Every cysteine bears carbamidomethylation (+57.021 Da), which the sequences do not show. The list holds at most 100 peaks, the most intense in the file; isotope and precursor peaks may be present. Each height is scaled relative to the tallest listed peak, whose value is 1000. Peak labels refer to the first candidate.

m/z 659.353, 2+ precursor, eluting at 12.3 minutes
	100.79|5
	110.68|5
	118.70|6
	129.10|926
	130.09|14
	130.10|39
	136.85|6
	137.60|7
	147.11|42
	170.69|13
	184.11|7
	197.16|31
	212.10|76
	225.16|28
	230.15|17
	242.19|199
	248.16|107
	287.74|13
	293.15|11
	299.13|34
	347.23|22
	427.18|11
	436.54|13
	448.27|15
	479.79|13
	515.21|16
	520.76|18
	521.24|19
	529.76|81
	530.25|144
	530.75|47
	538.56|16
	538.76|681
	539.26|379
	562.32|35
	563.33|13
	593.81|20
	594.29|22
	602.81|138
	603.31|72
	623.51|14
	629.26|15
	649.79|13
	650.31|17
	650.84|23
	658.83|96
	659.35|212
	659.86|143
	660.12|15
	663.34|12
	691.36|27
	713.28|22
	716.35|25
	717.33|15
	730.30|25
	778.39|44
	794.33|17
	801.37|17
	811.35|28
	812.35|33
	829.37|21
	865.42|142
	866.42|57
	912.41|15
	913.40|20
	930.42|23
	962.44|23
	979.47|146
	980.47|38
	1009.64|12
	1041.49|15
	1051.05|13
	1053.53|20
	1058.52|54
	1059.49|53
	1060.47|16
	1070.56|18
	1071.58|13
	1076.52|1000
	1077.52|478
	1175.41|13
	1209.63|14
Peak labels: 129.10 [y1-H2O], 130.09 [y1-NH3], 130.10 [y1-H2O isotope], 147.11 [y1], 184.11 [int PN-CO], 212.10 [int PN], 225.16 [b2-NH3], 230.15 [y2-H2O], 242.19 [b2], 248.16 [y2], 299.13 [int PNS], 347.23 [y3], 448.27 [y4], 515.21 [int PNSSE], 529.76 [y10-H2O(2+)], 530.25 [y10-NH3(2+)], 538.76 [y10(2+)], 539.26 [y10(2+) isotope], 562.32 [y5], 563.33 [y5 isotope], 593.81 [y11-H2O(2+)], 594.29 [y11-NH3(2+)], 602.81 [y11(2+)], 603.31 [y11(2+) isotope], 650.84 [prec-NH3(2+)], 659.35 [prec(2+)], 659.86 [prec(2+) isotope], 691.36 [y6], 778.39 [y7], 865.42 [y8], 866.42 [y8 isotope], 962.44 [y9-NH3], 979.47 [y9], 980.47 [y9 isotope], 1053.53 [b10-NH3], 1058.52 [y10-H2O], 1059.49 [y10-NH3], 1070.56 [b10], 1071.58 [b10 isotope], 1076.52 [y10], 1077.52 [y10 isotope]
Putative IDs:
1) LKPNSSENTVTK - 99%
PTMs: none
Elemental formula: C55H96N16O21
Calculated monoisotopic mass: 1316.6936 Da
Share of listed intensity explained: 88%
Residues the ladder does not order: none

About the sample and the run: Fragmentation mode: HCD. Material: synthetic peptides.